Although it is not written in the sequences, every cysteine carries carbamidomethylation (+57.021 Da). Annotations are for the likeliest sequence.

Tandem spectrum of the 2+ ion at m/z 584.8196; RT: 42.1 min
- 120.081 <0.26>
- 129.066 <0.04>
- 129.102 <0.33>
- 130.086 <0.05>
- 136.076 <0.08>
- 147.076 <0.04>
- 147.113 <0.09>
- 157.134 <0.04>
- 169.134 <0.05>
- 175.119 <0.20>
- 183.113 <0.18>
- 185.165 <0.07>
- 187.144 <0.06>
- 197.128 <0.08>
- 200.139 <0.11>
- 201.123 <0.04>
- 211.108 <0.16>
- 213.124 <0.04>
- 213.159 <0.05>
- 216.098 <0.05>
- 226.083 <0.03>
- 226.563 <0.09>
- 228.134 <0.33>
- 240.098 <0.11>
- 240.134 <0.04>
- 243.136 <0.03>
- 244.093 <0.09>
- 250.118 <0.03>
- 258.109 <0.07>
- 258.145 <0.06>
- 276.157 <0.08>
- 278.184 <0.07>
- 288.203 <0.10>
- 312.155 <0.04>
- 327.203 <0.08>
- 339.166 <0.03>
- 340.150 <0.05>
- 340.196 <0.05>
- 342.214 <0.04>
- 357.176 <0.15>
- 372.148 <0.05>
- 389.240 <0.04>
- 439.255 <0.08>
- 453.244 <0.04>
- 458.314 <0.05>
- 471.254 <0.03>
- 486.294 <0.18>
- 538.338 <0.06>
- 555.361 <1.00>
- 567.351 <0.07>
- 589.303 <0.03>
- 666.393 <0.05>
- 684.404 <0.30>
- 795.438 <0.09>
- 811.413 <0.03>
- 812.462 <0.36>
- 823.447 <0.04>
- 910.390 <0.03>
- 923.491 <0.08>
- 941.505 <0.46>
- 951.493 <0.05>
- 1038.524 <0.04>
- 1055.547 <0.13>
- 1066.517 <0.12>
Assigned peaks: y1 +R 175.119; y2 +L 288.203; y5 +PGI 555.361; y5++ 278.184; y6 +E 684.404; y7 +Q 812.462; y8 +E 941.505; y8++ 471.254; y9 +N 1055.547; b2 +LN 228.134; b3 +E 357.176; y5-NH3 538.338; y6-H2O 666.393; y7-NH3 795.438; y8-H2O 923.491; y9-NH3 1038.524; b2-NH3 211.108; b3-H2O 339.166; b3-NH3 340.150; a2 200.139; internal NE-CO 216.098; internal NE-H2O 226.083; internal EQ-H2O 240.098; internal NE 244.093; internal EQ 258.109; internal NEQ 372.148
Suggested sequence: LNEQEPGILR, confident
Modified residues: none | Molecular formula: C50H85N15O17 | Precursor mass error: -0.1 ppm | Matched intensity: 60% | Cleavages seen: 7 of 9 | Organism: Fervidobacterium pennivorans | Neutral mass: 1167.625 Da | Stretches of unproven order: P6-I8

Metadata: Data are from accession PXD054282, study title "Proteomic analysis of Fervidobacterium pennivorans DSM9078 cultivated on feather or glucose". The sample was taken from Fervidobacterium pennivorans DSM 9078. Experimental condition: strain: DSM 9078; genome: CP003260. For digestion, trypsin was used. The measurements were made on Orbitrap Exploris 480.